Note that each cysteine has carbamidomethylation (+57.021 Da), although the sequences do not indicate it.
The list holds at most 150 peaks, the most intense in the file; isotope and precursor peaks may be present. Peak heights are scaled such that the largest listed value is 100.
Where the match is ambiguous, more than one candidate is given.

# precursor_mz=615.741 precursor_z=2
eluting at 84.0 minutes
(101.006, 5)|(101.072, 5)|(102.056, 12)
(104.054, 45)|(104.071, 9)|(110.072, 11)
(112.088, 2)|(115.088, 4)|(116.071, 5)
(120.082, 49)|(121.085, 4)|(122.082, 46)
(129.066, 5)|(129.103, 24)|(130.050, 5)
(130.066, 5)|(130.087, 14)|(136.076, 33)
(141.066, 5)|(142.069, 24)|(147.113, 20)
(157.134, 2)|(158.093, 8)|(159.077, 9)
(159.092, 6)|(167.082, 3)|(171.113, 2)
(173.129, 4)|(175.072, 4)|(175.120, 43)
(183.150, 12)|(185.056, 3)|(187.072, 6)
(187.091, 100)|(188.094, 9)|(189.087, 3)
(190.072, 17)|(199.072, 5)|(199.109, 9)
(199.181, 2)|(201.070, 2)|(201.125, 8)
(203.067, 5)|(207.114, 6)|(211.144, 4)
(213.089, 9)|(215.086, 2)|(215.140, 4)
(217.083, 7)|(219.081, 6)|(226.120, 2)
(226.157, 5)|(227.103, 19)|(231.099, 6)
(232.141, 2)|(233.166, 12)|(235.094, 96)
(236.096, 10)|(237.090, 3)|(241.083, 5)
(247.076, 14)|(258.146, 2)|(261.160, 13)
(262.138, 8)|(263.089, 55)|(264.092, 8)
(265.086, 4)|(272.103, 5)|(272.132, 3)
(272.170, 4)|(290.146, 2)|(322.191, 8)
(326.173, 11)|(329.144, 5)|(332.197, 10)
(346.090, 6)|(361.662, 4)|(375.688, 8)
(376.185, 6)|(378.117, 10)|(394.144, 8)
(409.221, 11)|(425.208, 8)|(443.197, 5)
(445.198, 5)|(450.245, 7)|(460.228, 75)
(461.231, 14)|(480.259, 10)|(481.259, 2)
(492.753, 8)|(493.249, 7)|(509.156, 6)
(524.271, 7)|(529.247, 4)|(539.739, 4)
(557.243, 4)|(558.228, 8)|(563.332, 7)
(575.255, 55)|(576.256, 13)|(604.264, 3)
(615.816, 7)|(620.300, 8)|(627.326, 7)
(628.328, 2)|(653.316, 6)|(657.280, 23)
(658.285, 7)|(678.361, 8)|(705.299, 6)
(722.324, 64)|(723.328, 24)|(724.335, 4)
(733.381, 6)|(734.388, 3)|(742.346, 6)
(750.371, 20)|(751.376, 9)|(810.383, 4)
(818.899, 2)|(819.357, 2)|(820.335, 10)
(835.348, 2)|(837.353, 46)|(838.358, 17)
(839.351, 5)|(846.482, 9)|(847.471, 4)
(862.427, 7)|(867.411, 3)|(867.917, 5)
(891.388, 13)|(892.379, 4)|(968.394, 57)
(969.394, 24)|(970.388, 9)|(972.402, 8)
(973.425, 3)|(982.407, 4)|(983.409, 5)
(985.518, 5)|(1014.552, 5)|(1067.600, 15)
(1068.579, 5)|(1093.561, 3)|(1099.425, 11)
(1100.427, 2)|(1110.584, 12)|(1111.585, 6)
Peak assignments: 175.120 y1, 460.228 y4, 575.255 y5, 722.324 y6, 361.662 y6 2+, 837.353 y7, 968.394 y8, 1099.425 y9, 263.089 b2, 509.156 b4, 158.093 y1-NH3, 443.197 y4-NH3, 558.228 y5-NH3, 705.299 y6-NH3, 235.094 a2, 219.081 int. MD-CO, 247.076 int. MD, 378.117 int. MMD, 394.144 int. MDF, 104.054 M immonium, 112.088 R-NH3 immonium, 120.082 F immonium, 121.085 F immonium isotope, 236.096 a2 isotope, 264.092 b2 isotope, 461.231 y4 isotope, 576.256 y5 isotope, 723.328 y6 isotope, 724.335 y6 2nd isotope, 838.358 y7 isotope, 969.394 y8 isotope, 1100.427 y9 isotope
Match: MMMDFN(deam)GNNR
ID confidence: 98%
Monoisotopic mass: 1229.4627 Da
Intensity explained: 45%
Bonds covered: 7 of 9
Source protein: APOBEC1 complementation factor (A1CF, Q9NQ94)
Protein positions: 87-96
Organism: Homo sapiens
Neutral mass: 1229.467 Da

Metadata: Source organism: Homo sapiens. Proteins were cut into peptides with trypsin. Fragment ions were generated by HCD.